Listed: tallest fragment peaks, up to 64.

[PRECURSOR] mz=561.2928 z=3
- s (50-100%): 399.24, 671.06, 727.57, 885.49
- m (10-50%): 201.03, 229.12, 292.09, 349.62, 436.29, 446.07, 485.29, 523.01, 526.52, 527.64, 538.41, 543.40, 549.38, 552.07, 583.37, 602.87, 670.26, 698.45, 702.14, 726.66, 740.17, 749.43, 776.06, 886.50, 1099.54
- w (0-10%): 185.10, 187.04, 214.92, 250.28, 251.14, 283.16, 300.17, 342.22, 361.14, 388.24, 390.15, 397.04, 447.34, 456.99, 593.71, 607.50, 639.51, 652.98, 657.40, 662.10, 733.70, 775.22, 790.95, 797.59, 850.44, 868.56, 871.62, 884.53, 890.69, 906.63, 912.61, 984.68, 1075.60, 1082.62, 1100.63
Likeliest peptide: DLLK[+8.0142]EYDVDFK[+8.0142]DR[+10.0083]
Reliability: very strong
Molecular formula: C56[13C]18H114N10[15N]8O25
Calculated mass: 1680.8569 Da
Mass error: -0.2 ppm
Intensity explained: 66%
Backbone bonds with an ion: 12 of 12
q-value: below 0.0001
Organism: Staphylococcus aureus
Neutral mass: 1680.857 Da
Order not fixed by the main ion series: none
Labelled peaks:
399.24  y6^2
671.06  y10^2
727.57  y11^2
885.49  b7
292.09  y4^2
523.01  y12^3
602.87  y9^2
698.45  y5
583.37  y4
538.41  y8^2
436.29  y3
1099.54  b9
886.50  b7 M+1
349.62  y5^2
749.43  b12^2
229.12  b2
300.17  y2
1100.63  b9 M+1
662.10  y10-H2O^2
797.59  y6
185.10  y1
607.50  b5
342.22  b3
912.61  y7
984.68  b8
456.99  y7^2
1075.60  y8
283.16  y2-NH3
1082.62  b9-NH3

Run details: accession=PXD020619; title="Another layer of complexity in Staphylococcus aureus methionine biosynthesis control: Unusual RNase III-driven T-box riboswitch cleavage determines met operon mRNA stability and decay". Derived from Staphylococcus aureus subsp. aureus str. Newman. Experimental condition: strain: Newman; material: cells; medium: chemically defined medium without methionine; treatment: methionine addition after methionine deprivation; dose: 10 mM methionine. Cleavage enzyme: trypsin. Fragment masses are of low resolution, good to about 0.5 m/z.